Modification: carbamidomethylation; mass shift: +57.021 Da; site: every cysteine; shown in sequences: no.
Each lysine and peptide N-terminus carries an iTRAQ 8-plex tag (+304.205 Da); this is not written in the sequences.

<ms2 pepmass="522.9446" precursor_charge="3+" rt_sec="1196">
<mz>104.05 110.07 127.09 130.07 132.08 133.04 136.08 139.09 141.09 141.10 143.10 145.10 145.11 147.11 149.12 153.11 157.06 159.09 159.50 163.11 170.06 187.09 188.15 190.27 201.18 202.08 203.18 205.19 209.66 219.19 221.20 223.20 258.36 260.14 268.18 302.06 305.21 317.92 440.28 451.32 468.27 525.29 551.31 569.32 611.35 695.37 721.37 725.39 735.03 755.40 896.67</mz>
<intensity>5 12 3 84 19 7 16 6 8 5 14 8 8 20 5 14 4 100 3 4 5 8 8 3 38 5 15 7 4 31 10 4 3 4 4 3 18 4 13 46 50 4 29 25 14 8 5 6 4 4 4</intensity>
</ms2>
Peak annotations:
mz,ion
451.32,y1 +K
611.35,y2 +C
725.39,y3 +N
468.27,b1 +Y
569.32,b2 +T
755.40,b3 +W
551.31,b2-H2O
440.28,a1
202.08,internal SN
133.04,C(cam) immonium
136.08,Y immonium
159.09,W immonium
305.21,cleaved tag
Call: YTWSNCK
Estimated confidence: 98%
Theoretical neutral mass: 1565.8122 Da; Share of listed intensity explained: 46%; Backbone bonds with an ion: 6 of 6; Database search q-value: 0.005; Protein match: Cellulase (PCOR1329_LOCUS3189, A0ABN9PI85); Neutral mass: 1565.812 Da

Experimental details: The sample derives from Prorocentrum donghaiense. Conditions of this sample: material: cells; medium: K medium in filtered seawater (30 psu); itraq mix: 19, 22, 25 and 28 °C, two biological replicates each. Enzyme used for proteolysis: trypsin. For these measurements the instrument was Q Exactive and fragmentation was done by HCD.